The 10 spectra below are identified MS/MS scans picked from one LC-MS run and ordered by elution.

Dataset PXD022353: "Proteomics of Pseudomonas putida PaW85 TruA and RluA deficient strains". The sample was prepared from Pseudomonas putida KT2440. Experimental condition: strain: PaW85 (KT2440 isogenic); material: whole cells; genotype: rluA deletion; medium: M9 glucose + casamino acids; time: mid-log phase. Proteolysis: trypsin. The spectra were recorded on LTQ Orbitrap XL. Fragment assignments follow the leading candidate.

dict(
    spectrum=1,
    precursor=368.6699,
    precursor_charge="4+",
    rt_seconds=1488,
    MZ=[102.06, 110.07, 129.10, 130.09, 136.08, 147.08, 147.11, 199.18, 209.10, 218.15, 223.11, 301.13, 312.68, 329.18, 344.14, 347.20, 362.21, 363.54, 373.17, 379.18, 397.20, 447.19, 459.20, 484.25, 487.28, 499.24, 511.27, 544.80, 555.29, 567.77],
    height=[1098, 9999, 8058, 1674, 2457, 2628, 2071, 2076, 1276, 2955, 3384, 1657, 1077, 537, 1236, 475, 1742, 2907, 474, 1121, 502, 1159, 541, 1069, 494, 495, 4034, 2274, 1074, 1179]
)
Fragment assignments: E immonium at 102.06 | H immonium at 110.07 | y1-H2O at 129.10 | y1-NH3 at 130.09 | Y immonium at 136.08 | a2 at 147.08 | y1 at 147.11 | internal HA at 209.10 | y2 at 218.15 | internal YH at 301.13 | y3-H2O at 329.18 | y3 at 347.20 | y7-H2O++ at 397.20 | internal SYHA at 459.20 | y4 at 484.25 | y9++ at 499.24 | y5 at 555.29 | y10++ at 567.77
Possible peptides: {"SSYHADQQAHEAK": "confident, 99%"}
Monoisotopic mass: 1470.6488 Da
Precursor mass error: +1.2 ppm
Cleavages seen: 7 of 12
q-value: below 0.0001
Species: Pseudomonas putida
Observed mass: 1470.650 Da

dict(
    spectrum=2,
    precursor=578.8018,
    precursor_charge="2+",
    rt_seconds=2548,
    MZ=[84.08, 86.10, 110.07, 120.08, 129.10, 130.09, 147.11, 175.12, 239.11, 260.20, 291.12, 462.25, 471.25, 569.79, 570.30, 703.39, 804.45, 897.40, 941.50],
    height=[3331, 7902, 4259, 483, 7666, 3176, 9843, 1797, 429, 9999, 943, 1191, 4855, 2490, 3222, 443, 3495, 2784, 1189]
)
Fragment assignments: K-NH3 immonium at 84.08 | L/I immonium at 86.10 | H immonium at 110.07 | y1-H2O at 129.10 | y1-NH3 at 130.09 | y1 at 147.11 | internal TH at 239.11 | y2 at 260.20 | y8-H2O++ at 462.25 | y8++ at 471.25 | precursor-H2O++ at 569.79 | precursor-NH3++ at 570.30 | y6 at 703.39 | y7 at 804.45 | b8 at 897.40 | y8 at 941.50
Possible peptides: {"NTHTTINDIK": "confident, 99%"}
Monoisotopic mass: 1155.5884 Da
Precursor mass error: +0.6 ppm
Cleavages seen: 5 of 9
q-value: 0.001
Species: Pseudomonas putida
Observed mass: 1155.589 Da

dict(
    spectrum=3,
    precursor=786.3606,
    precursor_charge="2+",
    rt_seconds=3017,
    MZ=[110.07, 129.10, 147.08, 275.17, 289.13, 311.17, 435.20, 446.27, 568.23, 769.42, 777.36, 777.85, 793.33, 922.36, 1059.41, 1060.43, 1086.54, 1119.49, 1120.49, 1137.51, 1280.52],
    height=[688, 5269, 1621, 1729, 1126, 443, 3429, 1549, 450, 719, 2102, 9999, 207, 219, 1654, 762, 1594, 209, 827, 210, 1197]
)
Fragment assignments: H immonium at 110.07 | y1 at 147.08 | y2 at 275.17 | internal C[+57.0215]K at 289.13 | b3-H2O at 311.17 | y3 at 435.20 | precursor-H2O++ at 777.36 | precursor-NH3++ at 777.85 | y7 at 793.33 | y8 at 922.36 | y9 at 1059.41 | b11-H2O at 1119.49 | b11-NH3 at 1120.49 | b11 at 1137.51 | b12-NH3 at 1280.52
Possible peptides: {"QSLALHEGEGDC[+57.0215]KQ": "probable, 90%"}
Monoisotopic mass: 1570.7046 Da
Precursor mass error: +1.3 ppm
Cleavages seen: 6 of 13
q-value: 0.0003
Species: Pseudomonas putida
Observed mass: 1570.707 Da

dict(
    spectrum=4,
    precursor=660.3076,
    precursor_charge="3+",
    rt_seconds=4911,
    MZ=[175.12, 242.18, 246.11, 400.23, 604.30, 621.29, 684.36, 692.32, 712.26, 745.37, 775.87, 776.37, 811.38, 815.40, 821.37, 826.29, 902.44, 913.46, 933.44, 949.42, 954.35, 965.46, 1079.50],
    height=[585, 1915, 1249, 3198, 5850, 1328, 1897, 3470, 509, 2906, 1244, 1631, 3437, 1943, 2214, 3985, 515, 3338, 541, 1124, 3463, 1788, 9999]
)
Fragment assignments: y1 at 175.12 | y5 at 621.29 | b6 at 684.36 | y6 at 692.32 | b7 at 815.40 | y7 at 821.37 | b8 at 902.44 | y8 at 949.42
Possible peptides: {"VDRVVDMSQQEAEDTTR": "confident, 99%"}
Monoisotopic mass: 1977.9062 Da
Precursor mass error: -2.6 ppm
Cleavages seen: 8 of 16
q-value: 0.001
Species: Pseudomonas putida
Observed mass: 1977.901 Da

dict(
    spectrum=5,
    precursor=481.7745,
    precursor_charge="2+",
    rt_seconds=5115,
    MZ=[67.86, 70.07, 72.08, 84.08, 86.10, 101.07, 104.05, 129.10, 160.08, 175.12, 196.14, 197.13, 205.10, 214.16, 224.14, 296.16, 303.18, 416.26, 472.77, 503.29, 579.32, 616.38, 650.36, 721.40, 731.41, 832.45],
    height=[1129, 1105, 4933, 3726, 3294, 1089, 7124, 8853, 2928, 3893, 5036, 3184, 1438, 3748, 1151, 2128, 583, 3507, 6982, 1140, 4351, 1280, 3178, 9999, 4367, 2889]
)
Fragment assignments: L/I immonium at 86.10 | a1 at 101.07 | y1 at 175.12 | a2 at 214.16 | b2-H2O at 224.14 | b3-NH3 at 296.16 | y2 at 303.18 | y3 at 416.26 | precursor-H2O++ at 472.77 | y4 at 579.32 | y5 at 650.36 | y6 at 721.40
Possible peptides: {"QLAAYIQR": "confident, 99%"}
Monoisotopic mass: 961.5345 Da
Precursor mass error: -0.1 ppm
Cleavages seen: 6 of 7
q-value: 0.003
Species: Pseudomonas putida
Observed mass: 961.534 Da

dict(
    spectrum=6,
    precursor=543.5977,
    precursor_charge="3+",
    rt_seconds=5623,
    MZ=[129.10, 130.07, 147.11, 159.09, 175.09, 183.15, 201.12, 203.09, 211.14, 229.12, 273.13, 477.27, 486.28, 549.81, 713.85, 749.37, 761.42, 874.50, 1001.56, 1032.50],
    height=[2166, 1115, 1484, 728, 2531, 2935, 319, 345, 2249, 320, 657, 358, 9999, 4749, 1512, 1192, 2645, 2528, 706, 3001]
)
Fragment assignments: y1-H2O at 129.10 | y2-NH3++ at 130.07 | y1 at 147.11 | a2 at 175.09 | b2 at 203.09 | y13++ at 713.85 | y14++ at 749.37 | y9 at 1032.50
Possible peptides: {"MASIGHPNETMLAEK": "probable, 90%"}
Monoisotopic mass: 1627.7698 Da
Precursor mass error: +0.9 ppm
Cleavages seen: 4 of 14
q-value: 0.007
Species: Pseudomonas putida
Observed mass: 1627.771 Da

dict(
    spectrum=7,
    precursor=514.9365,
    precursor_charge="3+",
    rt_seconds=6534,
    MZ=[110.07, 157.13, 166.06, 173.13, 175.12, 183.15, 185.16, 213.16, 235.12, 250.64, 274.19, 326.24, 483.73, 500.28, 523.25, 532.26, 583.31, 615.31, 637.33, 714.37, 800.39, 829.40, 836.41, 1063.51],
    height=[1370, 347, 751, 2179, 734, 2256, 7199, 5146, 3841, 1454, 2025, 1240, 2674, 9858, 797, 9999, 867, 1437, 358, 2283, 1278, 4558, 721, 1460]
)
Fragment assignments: y1 at 175.12 | a2 at 185.16 | b2 at 213.16 | y4++ at 250.64 | y2 at 274.19 | b3 at 326.24 | y4 at 500.28 | y5 at 615.31 | y7 at 800.39
Possible peptides: {"VILVGTC[+57.0215]GQDPEVR": "confident, 99%"}
Monoisotopic mass: 1541.7872 Da
Precursor mass error: +0.3 ppm
Cleavages seen: 7 of 13
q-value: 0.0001
Species: Pseudomonas putida
Observed mass: 1541.788 Da

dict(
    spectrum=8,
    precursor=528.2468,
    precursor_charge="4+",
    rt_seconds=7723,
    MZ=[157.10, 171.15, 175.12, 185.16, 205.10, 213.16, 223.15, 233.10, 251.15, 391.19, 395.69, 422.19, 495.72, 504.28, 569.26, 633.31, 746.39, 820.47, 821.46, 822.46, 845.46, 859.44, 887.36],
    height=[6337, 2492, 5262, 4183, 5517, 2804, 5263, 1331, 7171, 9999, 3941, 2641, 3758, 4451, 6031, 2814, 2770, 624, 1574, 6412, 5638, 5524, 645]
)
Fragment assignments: y1 at 175.12 | a2 at 223.15 | b2 at 251.15 | y3 at 391.19 | b7++ at 422.19 | b8++ at 495.72 | y4 at 504.28 | b9++ at 569.26
Possible peptides: {"HLPENDHFFPEDQITDR": "probable, 90%"}
Monoisotopic mass: 2108.9552 Da
Precursor mass error: +1.4 ppm
Cleavages seen: 7 of 16
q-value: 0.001
Species: Pseudomonas putida
Observed mass: 2108.958 Da

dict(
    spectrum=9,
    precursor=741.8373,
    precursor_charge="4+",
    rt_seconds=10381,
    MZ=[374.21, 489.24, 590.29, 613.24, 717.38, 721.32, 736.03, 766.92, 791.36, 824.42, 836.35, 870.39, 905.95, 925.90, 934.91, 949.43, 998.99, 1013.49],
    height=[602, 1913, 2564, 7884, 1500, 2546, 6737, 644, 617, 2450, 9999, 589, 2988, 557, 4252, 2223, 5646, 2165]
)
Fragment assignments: y3 at 374.21 | y4 at 489.24 | y5 at 590.29 | b5 at 613.24 | y6 at 721.32 | b14++ at 791.36 | y7 at 836.35 | b16++ at 870.39 | b17-H2O++ at 925.90 | b17++ at 934.91 | y8 at 949.43
Possible peptides: {"VTHC[+57.0215]DPRPEGGFEVGTEFIDMTDAQR": "probable, 90%"}
Monoisotopic mass: 2963.3178 Da
Precursor mass error: +0.8 ppm
Cleavages seen: 10 of 25
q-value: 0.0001
Species: Pseudomonas putida
Observed mass: 2963.320 Da

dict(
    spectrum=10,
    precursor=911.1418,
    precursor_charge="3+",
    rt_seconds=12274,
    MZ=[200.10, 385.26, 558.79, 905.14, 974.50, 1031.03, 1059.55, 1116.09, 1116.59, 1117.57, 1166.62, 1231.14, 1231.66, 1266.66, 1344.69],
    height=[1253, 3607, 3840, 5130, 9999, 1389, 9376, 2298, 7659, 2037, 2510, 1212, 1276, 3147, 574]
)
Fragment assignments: b2 at 200.10 | y3 at 385.26 | y9++ at 558.79 | precursor-H2O+++ at 905.14 | y17++ at 974.50 | y18++ at 1031.03 | y19++ at 1059.55 | y20++ at 1116.09 | y9 at 1116.59 | y21++ at 1166.62 | y22++ at 1231.14 | y23++ at 1266.66
Possible peptides: {"QAAETLGIGFTVLAQDPAERYDLPR": "probable, 90%"}
Monoisotopic mass: 2730.3977 Da
Precursor mass error: +2.2 ppm
Cleavages seen: 9 of 24
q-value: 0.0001
Species: Pseudomonas putida
Observed mass: 2730.404 Da